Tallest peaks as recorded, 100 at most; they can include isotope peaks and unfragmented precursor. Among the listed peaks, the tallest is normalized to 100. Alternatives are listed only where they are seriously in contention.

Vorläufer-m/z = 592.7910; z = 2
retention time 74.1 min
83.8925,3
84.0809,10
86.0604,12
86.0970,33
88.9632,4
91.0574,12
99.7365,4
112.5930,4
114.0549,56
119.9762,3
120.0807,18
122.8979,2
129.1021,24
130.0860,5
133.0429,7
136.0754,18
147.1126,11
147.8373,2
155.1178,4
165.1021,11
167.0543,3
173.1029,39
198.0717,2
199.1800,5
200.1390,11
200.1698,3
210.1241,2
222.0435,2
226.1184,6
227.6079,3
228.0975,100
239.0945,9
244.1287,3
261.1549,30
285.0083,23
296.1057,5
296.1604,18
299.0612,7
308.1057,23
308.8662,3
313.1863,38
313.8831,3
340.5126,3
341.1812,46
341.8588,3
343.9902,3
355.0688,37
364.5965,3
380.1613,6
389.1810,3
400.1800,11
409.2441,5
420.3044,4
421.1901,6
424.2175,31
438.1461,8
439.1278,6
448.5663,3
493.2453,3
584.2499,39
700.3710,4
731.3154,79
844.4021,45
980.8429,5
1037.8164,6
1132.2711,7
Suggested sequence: (+42.01)-ANLLFC(+57.02)YNK [confident, 99%]
Mods: acetylation on the N-terminus and carbamidomethylation on C6 | Theoretical neutral mass: 1183.5696 Da | Error: -1.8 ppm | Intensity explained: 68% | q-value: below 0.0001 | Species: Schistosoma mansoni | Precursor neutral mass: 1183.567 Da | Order not fixed by the main ion series: none
Labelled peaks: y1 147.1126; y2 261.1549; y3 424.2175; y4 584.2499; y5 731.3154; y6 844.4021; b1 114.0549; b2 228.0975; b3 341.1812; y1-H2O 129.1021; y1-NH3 130.0860; y2-NH3 244.1287; a1 86.0604; a3 313.1863; FC(+57.02) internal 308.1057; LFC(+57.02) internal 421.1901; C(+57.02)YN internal 438.1461; Imm-K-NH3 84.0809; Imm-L/I 86.0970; Imm-F 120.0807; Imm-C(cam) 133.0429; Imm-Y 136.0754

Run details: This one is from Schistosoma mansoni. Sample conditions: material: esophageal fragment of adult worm; time: adult, 45 days after mouse infection. Enzyme used for proteolysis: trypsin. Spectra from Q Exactive HF.